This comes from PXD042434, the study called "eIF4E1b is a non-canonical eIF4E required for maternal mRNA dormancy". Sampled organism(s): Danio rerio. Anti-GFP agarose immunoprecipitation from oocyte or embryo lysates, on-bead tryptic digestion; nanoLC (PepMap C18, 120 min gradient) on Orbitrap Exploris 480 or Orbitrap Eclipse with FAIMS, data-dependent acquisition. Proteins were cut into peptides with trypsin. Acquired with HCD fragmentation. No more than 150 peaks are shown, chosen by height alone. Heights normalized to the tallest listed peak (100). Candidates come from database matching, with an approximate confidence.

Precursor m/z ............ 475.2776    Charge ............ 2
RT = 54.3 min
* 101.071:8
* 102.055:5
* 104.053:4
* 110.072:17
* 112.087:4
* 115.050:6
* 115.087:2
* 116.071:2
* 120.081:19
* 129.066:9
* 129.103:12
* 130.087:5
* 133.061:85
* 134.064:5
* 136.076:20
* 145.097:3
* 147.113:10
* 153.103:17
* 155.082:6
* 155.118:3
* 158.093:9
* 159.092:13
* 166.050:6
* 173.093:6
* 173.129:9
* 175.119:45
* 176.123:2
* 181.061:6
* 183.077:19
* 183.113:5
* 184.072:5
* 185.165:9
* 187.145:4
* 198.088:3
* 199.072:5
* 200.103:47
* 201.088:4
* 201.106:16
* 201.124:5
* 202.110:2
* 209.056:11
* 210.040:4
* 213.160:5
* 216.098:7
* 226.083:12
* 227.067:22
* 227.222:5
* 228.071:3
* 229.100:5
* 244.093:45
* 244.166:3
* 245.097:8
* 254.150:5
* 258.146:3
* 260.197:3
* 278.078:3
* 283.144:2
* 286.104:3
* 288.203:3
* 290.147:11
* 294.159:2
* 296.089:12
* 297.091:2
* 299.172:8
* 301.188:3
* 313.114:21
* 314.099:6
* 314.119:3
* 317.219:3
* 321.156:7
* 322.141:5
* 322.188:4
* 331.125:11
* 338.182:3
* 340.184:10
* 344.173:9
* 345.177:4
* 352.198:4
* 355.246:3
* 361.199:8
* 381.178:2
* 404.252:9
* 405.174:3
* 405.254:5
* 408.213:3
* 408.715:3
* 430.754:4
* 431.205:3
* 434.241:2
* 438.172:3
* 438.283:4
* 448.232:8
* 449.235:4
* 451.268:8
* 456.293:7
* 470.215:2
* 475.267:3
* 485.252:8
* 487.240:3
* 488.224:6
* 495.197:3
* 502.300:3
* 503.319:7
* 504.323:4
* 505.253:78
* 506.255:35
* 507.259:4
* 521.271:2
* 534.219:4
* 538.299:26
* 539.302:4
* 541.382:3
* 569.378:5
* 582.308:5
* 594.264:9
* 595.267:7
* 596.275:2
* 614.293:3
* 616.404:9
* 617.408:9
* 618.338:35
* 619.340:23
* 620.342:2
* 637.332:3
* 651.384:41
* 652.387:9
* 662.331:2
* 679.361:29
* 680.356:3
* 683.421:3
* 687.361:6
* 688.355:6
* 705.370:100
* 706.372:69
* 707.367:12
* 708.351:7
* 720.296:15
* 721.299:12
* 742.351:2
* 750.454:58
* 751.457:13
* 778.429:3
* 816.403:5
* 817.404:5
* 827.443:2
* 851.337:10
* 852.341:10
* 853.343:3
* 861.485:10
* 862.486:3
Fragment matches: [(101.071, "imm. Q"), (112.087, "imm. R-NH3"), (136.076, "imm. Y"), (158.093, "y1-NH3"), (175.119, "y1"), (176.123, "y1 isotope"), (183.077, "b2-NH3"), (200.103, "b2"), (201.106, "b2 isotope"), (202.110, "b2 2nd isotope"), (299.172, "b3"), (321.156, "y2-NH3"), (338.182, "y2"), (430.754, "y7-H2O^2+"), (434.241, "y3-NH3"), (451.268, "y3"), (521.271, "y4-NH3"), (538.299, "y4"), (539.302, "y4 isotope"), (651.384, "y5"), (652.387, "y5 isotope"), (750.454, "y6"), (751.457, "y6 isotope"), (861.485, "y7-NH3"), (862.486, "y7-NH3 isotope")]
Peptide matches: {"AQVISLYR": "very high, 99%"}
PTMs: none
Matched intensity: 24%
Cleavages seen: 6 of 7
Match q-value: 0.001
Source protein: LYR motif-containing protein 4 (lyrm4, B8JLQ0)
Taxon: Danio rerio
Measured neutral mass: 948.541 Da
Order not fixed by the main ion series: A1-Q2